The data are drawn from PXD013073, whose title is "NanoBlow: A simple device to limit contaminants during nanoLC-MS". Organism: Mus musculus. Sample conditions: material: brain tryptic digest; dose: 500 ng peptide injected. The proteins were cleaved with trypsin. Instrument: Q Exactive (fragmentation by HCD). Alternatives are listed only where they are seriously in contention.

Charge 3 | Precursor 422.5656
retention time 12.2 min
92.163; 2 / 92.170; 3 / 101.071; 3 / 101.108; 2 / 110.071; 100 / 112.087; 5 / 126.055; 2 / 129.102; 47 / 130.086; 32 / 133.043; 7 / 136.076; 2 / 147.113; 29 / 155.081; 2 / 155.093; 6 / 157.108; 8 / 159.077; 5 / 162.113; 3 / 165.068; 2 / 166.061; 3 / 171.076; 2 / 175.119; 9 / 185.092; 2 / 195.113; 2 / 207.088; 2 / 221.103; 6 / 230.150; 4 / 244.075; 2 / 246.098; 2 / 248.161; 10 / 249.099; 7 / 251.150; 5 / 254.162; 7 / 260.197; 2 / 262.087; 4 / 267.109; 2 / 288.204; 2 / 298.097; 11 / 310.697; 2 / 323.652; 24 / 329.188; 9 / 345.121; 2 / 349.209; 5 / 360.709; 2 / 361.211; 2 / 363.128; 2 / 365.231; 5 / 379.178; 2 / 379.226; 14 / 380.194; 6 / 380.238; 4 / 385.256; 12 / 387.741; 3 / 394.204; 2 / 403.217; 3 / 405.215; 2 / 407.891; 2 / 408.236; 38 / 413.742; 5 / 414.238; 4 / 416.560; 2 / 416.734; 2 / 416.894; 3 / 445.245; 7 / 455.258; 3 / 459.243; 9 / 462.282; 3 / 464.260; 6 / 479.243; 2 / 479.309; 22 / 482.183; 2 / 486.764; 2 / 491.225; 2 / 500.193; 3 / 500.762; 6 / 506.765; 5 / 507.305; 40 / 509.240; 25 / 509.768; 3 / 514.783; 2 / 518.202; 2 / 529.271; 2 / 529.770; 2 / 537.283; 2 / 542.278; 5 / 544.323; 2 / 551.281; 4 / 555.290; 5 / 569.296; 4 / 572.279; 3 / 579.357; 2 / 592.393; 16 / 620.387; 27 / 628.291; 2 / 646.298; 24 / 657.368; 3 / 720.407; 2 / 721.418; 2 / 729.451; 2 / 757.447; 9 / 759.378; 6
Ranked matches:
- RPPGVLHC(cam)TTK | 0.99
PTMs: carbamidomethylation on C8 | Share of listed intensity explained: 75% | Bonds covered: 9 of 10 | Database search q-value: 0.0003 | Protein: 2',3'-cyclic-nucleotide 3'-phosphodiesterase (Cnp, P16330) | Protein's organism: Mus musculus
Peak assignments:
101.108 Imm-K
110.071 Imm-H
112.087 Imm-R-NH3
129.102 y(1)-H2O
130.086 y(1)-NH3
133.043 Imm-C(cam)
147.113 y(1)
155.081 int. PG
195.113 int. PP
230.150 y(2)-H2O
244.075 int. C(cam)T-H2O
248.161 y(2)
251.150 int. LH
254.162 b(2)
262.087 int. C(cam)T
298.097 int. HC(cam)
310.697 b(6)++
323.652 y(5)++
349.209 y(3)
379.226 b(7)++
380.194 y(6)++
380.238 a(4)
408.236 b(4)
416.560 precursor-H2O+++
416.894 precursor-NH3+++
459.243 b(8)++
479.309 a(5)
491.225 y(4)-H2O
500.193 int. HC(cam)TT
500.762 b(9)-H2O++
506.765 y(9)++
507.305 b(5)
509.240 y(4)
509.768 b(9)++
551.281 b(10)-H2O++
555.290 y(10)++
592.393 a(6)
620.387 b(6)
628.291 y(5)-H2O
646.298 y(5)
729.451 a(7)
757.447 b(7)
759.378 y(6)